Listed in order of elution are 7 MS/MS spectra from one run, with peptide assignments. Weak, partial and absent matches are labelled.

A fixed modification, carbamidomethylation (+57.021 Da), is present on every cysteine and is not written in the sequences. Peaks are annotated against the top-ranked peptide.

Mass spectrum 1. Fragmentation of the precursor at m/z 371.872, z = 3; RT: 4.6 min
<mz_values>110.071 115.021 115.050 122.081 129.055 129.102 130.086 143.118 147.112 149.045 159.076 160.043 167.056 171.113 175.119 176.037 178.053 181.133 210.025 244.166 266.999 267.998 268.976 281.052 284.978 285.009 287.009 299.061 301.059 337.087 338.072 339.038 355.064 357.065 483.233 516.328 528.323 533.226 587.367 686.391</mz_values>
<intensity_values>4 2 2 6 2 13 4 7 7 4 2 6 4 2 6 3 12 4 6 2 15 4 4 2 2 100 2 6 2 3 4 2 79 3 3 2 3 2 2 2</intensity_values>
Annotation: none
First choice: none found

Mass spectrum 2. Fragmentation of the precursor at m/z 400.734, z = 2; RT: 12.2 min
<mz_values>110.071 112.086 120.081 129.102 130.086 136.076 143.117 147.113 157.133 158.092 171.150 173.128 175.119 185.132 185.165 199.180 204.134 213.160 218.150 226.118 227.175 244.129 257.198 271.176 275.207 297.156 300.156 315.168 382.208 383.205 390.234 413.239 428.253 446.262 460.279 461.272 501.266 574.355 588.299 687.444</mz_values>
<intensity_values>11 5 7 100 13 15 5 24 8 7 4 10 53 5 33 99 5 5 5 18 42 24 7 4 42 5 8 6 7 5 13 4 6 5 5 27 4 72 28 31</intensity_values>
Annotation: none
First choice: unassigned

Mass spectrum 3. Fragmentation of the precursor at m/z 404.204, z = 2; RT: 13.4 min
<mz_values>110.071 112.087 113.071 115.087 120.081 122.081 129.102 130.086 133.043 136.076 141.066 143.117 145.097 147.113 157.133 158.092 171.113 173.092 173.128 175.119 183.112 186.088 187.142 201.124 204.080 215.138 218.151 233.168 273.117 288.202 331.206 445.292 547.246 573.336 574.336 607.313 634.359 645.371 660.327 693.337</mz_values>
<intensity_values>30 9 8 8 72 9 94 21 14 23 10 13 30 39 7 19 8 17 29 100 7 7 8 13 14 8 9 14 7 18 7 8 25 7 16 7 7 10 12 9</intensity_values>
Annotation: none
First choice: no reliable match

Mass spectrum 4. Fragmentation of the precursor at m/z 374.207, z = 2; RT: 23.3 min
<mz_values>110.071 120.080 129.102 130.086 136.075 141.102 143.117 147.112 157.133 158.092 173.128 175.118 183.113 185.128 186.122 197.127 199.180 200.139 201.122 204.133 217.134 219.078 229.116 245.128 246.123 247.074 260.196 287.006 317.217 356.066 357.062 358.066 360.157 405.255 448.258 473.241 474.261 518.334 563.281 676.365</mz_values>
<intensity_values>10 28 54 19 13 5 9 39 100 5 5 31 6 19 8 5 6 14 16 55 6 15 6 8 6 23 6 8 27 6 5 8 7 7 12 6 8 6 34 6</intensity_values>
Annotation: 129.102: y1-H2O; 130.086: y1-NH3; 147.112: y1; 157.133: a2; 185.128: b2; 186.122: y2-H2O; 201.122: internal LD-CO; 204.133: y2; 219.078: internal DM-CO; 229.116: internal LD; 247.074: internal DM; 317.217: y3; 360.157: internal LDM; 448.258: y4; 473.241: internal LDML; 563.281: y5; 676.365: y6
First choice: ALDMLGK, good

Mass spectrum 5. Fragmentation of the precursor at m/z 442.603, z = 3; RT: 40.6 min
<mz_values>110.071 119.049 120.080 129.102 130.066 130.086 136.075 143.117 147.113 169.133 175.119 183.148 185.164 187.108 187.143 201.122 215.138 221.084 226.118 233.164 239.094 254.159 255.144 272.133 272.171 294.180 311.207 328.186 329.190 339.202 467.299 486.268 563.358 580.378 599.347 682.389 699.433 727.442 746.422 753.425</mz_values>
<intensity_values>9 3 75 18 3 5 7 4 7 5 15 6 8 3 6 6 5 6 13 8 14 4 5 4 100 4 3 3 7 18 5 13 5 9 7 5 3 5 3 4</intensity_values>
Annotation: 120.080: imm F; 175.119: y1; 226.118: internal PGA; 254.159: y2-H2O; 255.144: y2-NH3; 272.171: y2; 328.186: internal IVD; 339.202: internal LPGA; 467.299: b5; 486.268: y4; 563.358: b6-NH3; 580.378: b6; 599.347: y5; 727.442: b7; 746.422: y6
First choice: KLPGALFIVDPR, good

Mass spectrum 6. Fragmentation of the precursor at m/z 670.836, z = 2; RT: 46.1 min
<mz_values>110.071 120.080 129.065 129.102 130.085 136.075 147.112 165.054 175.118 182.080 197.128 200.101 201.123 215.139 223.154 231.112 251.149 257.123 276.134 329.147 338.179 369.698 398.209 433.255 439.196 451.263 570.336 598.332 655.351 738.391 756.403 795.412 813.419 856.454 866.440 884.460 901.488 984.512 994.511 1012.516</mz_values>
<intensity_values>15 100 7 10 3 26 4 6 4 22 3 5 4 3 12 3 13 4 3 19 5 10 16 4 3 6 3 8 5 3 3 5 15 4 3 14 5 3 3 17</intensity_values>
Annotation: none
First choice: none found

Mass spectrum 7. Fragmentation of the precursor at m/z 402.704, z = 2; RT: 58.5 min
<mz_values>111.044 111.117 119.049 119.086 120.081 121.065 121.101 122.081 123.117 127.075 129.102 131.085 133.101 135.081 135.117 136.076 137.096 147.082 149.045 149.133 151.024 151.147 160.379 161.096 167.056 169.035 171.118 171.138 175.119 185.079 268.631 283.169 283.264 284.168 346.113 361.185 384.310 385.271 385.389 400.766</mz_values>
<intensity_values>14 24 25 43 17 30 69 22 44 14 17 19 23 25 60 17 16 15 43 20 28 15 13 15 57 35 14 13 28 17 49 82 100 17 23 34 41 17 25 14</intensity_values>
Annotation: none
First choice: unassigned

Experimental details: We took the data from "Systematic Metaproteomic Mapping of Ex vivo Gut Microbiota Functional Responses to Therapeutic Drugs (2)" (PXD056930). Conditions of this sample: organism: human gut metagenome; material: feces (ex vivo cultured gut microbiota). The proteins underwent trypsin digestion. The instrument was Orbitrap Exploris 480, and the fragmentation method was HCD.